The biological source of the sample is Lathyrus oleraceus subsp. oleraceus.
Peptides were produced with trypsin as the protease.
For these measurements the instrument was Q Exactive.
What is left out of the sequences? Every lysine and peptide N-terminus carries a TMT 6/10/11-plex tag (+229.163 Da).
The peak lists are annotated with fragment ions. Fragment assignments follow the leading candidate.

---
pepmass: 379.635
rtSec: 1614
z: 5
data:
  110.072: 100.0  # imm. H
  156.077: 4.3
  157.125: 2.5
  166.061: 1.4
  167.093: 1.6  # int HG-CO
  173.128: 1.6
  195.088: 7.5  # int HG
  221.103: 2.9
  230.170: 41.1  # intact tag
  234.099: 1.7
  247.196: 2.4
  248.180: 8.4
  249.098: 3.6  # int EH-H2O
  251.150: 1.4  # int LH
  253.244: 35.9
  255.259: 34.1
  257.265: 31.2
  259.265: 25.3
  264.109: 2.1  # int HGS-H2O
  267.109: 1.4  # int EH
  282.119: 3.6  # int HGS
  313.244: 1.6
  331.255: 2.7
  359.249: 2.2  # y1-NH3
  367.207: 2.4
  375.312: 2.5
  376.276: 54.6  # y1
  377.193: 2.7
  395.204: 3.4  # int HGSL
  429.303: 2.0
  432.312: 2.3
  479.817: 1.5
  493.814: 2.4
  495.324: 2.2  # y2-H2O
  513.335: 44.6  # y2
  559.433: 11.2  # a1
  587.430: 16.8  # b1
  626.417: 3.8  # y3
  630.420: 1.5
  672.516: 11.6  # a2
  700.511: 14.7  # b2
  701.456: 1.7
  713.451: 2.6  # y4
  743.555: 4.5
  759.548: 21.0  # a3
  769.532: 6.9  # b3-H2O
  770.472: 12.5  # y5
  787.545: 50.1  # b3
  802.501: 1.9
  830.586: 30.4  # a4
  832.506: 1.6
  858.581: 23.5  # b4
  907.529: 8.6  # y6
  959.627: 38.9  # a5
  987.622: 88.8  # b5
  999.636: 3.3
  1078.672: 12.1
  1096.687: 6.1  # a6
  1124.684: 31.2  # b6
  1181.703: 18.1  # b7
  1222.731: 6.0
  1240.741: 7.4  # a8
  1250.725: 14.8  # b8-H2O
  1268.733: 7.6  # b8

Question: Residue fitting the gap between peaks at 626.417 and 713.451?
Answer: The residue mass of serine (S) is 87.032, which matches the gap of 87.034.

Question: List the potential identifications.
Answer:
#1 KLSAEHGSLHK (99%)

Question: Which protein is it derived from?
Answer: Legumin A2 (LEGA2, P15838, Pisum sativum), residues 381 to 391; it is shared, with other genes numbering 6.